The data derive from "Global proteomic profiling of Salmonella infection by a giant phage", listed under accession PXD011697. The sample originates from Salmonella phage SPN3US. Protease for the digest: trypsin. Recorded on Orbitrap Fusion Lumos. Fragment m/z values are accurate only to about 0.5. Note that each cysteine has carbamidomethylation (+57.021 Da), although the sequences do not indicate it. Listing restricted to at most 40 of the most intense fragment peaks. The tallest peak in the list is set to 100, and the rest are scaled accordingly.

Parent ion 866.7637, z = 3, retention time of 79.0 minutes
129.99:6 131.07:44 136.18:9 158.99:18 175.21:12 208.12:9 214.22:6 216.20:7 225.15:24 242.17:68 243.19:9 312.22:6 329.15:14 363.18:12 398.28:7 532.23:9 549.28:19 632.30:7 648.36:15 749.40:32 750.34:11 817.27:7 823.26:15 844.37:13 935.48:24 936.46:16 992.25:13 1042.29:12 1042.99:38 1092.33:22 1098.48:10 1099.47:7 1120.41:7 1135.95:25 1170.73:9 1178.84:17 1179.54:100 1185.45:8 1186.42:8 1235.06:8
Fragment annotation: 1179.54 [y_20^2]; 242.17 [b_2]; 1042.99 [y_17^2]; 749.40 [y_6]; 1135.95 [y_19^2]; 935.48 [y_7]; 225.15 [b_2-17]; 1092.33 [y_18^2]; 549.28 [y_4]; 158.99 [immonium W]; 936.46 [y_7 13C]; 648.36 [y_5]; 329.15 [b_3]; 992.25 [y_16^2]; 175.21 [y_1]; 363.18 [y_3]; 750.34 [y_6 13C]; 1098.48 [y_8]; 136.18 [immonium Y]; 532.23 [y_4-17]; 1185.45 [y_9]; 1099.47 [y_8 13C]; 398.28 [b_4-18]; 312.22 [b_3-17]; 214.22 [a_2]
Peptide call: IQSSVTTRPDISQSYWTVWGMR
Est. probability: 99%
Elemental formula: C115H176N32O35S | Intensity explained: 74% | Backbone bonds with an ion: 13 of 21 | Precursor neutral mass: 2597.269 Da